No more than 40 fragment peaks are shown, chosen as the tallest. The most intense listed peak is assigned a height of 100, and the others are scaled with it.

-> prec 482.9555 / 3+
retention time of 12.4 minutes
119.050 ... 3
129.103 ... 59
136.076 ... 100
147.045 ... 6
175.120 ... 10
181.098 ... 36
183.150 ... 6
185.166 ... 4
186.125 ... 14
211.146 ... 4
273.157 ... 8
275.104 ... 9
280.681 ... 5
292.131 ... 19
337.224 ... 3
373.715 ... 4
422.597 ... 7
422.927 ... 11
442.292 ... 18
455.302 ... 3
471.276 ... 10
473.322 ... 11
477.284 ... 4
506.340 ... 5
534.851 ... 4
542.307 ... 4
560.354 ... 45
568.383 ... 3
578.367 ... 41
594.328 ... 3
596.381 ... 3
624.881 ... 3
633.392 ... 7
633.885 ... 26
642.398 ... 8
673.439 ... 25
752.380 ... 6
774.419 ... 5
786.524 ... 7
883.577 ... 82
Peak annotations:
- y1, 175.120
- y4, 473.322
- y5, 560.354
- y5++, 280.681
- y6, 673.439
- y6++, 337.224
- y7, 786.524
- y8, 883.577
- y8++, 442.292
- y9++, 506.340
- y10++, 534.851
- y11++, 578.367
- y12++, 642.398
- b2, 292.131
- b7, 774.419
- y12-H2O++, 633.392
- y12-NH3++, 633.885
- b2-NH3, 275.104
- prec-NH3+++, 477.284
- int. PI-CO, 183.150
- int. GK, 186.125
- int. PI, 211.146
- int. SGK, 273.157
- Y immonium, 136.076
First choice: YQSGKPIISGLKR [99%]
Elemental formula: C65H111N19O18; Intensity explained: 74%; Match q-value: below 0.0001

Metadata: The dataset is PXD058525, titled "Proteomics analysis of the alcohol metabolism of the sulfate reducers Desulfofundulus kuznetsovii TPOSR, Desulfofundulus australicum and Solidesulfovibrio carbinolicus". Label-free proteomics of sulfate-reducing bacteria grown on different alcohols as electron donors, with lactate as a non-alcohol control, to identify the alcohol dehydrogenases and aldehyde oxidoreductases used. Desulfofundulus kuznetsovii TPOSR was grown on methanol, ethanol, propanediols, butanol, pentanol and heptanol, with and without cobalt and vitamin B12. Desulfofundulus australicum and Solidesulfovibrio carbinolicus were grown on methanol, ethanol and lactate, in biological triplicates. Sample details: material: cells; genotype: wild type; treatment: electron donor: ethanol; dose: 20 mM; medium: sulfate basal medium with cobalt and vitamin B12; time: mid-exponential phase. Enzymatic digestion was performed using trypsin. The peptide ions were fragmented by HCD; the mass spectrometer was Orbitrap Exploris 480.